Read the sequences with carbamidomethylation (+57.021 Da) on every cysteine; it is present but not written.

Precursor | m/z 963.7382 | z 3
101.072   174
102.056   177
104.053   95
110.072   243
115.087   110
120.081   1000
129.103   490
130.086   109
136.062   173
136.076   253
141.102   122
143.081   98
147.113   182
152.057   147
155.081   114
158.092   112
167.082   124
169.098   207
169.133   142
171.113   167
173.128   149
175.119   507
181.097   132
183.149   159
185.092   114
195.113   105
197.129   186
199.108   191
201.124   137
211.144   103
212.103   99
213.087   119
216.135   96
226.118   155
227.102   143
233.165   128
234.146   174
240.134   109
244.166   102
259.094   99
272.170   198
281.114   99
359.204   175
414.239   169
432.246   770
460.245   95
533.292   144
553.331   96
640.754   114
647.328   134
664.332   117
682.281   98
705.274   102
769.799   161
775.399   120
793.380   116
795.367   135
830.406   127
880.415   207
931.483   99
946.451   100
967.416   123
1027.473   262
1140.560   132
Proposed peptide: SDGGLHDLGDES[Phospho]DEEILFSEMTPTSK
Est. probability: 0.99
PTMs: phosphorylation on S12 | Molecular formula: C117H182N29O52PS | Matched intensity: 52% | Cleavages seen: 12 of 25 | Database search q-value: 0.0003 | Measured neutral mass: 2888.193 Da | Residues the ladder does not order: S1-D7, G9-D10, E11-I16, P23-T24
Identified fragments: [(102.056, "immonium E"), (104.053, "immonium M"), (110.072, "immonium H"), (120.081, "immonium F"), (129.103, "y1-H2O"), (130.086, "y1-NH3"), (147.113, "y1"), (171.113, "int(GL)"), (181.097, "int(TP-H2O)"), (199.108, "int(TP)"), (216.135, "y2-H2O"), (234.146, "y2"), (259.094, "int(EE)"), (414.239, "y4-H2O"), (432.246, "y4"), (533.292, "y5"), (640.754, "b13-H3PO4^2"), (664.332, "y6"), (682.281, "b7"), (705.274, "b14-H3PO4^2"), (769.799, "b15-H3PO4^2"), (793.380, "y7"), (795.367, "b8"), (880.415, "y8"), (967.416, "b10"), (1027.473, "y9"), (1140.560, "y10")]

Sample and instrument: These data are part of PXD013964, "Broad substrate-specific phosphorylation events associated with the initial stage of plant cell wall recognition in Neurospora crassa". Species sampled: Neurospora crassa. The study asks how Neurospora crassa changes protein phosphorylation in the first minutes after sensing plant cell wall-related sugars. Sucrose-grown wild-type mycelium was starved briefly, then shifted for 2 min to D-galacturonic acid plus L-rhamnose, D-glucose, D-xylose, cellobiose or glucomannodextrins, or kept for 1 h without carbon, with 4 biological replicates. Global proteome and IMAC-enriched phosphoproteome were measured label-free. Sample conditions: strain: FGSC 2489; genotype: wild type; medium: Vogel's salts, pre-grown on 2% sucrose; treatment: D-xylose; dose: 2 mM; time: 2 minute; extract: IMAC phosphopeptide enrichment. Protein digestion was performed with trypsin. The instrument was Q Exactive.